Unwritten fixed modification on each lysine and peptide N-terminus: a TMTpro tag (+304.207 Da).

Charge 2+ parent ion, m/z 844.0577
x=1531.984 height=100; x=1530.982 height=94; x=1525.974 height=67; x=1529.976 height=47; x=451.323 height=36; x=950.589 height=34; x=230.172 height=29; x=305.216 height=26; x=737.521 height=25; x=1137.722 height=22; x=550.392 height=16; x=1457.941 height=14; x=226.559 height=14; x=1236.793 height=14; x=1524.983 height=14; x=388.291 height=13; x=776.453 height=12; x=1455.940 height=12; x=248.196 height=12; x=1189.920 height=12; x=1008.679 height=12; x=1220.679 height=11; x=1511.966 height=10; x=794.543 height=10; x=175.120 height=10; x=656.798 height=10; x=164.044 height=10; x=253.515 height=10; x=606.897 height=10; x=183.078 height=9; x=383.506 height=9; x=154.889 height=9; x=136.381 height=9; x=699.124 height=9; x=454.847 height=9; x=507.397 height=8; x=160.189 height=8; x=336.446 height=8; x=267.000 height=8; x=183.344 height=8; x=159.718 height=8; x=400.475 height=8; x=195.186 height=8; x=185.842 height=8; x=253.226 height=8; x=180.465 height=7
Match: KGLTEVK
Match confidence: highly likely
Mods: only the fixed ones
Formula: C58[13C]21H138N12[15N]6O20
Monoisotopic mass: 1686.0861 Da
Precursor error: +8.7 ppm
Explained intensity: 23%
Observed mass: 1686.101 Da
What each peak is: 451.323 = y(1); 950.589 = y(6); 305.216 = cleaved tag; 737.521 = b(1); 1137.722 = b(5); 550.392 = y(2); 1236.793 = b(6); 1008.679 = b(4); 794.543 = b(2)

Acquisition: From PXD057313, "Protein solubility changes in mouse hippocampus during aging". The sample was prepared from Mus musculus. Experimental condition: run type: fraction series; material: hippocampus; fraction: 15. Peptides were generated by digestion with trypsin. The instrument in this experiment was Orbitrap Exploris 480; ions were fragmented by HCD.